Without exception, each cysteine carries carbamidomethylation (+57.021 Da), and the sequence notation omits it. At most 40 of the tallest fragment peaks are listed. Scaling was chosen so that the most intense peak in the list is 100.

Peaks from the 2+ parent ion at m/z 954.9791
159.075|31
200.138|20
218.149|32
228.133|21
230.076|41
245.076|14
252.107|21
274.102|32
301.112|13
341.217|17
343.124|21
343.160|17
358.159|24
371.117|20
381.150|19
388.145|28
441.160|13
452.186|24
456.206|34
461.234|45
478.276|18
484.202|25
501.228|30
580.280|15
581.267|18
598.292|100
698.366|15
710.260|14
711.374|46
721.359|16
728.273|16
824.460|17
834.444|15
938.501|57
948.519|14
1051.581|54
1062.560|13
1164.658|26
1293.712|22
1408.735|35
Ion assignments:
* 598.292 = y5
* 938.501 = y8
* 1051.581 = y9
* 711.374 = y6
* 461.234 = y4
* 230.076 = internal DN
* 1408.735 = y12
* 274.102 = b3
* 218.149 = y2
* 159.075 = b2
* 501.228 = b5
* 388.145 = b4
* 1164.658 = y10
* 484.202 = b5-17
* 358.159 = internal LDE
* 452.186 = internal HNEA
* 1293.712 = y11
* 228.133 = internal NL
* 252.107 = internal HN
* 371.117 = b4-17
* 200.138 = y2-18
* 381.150 = internal HNE
* 581.267 = y5-17
* 478.276 = internal NLLH
* 824.460 = y7
* 341.217 = internal LIN
* 343.160 = internal DNL
* 728.273 = b7-17
* 580.280 = y5-18
* 245.076 = internal DE
* 301.112 = internal ADN
Proposed peptide: SADNLDELINLLHNEAK
Reliability: 99%
Lower-ranked matches: none found
Mods: none | Molecular formula: C81H133N23O30 | Taxon: Flavobacterium johnsoniae | Cleavage: one end was not made by the enzyme | Residues the ladder does not order: S1-A2, N14-E15, A16-K17

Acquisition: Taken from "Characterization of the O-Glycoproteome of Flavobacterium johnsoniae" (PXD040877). Species sampled: Flavobacterium johnsoniae UW101. Sample conditions: strain: UW101; material: soluble fraction; extract: SDS-PAGE gel bands, trypsin digest. Peptides were produced with trypsin as the protease. For these measurements the instrument was Orbitrap Fusion Lumos.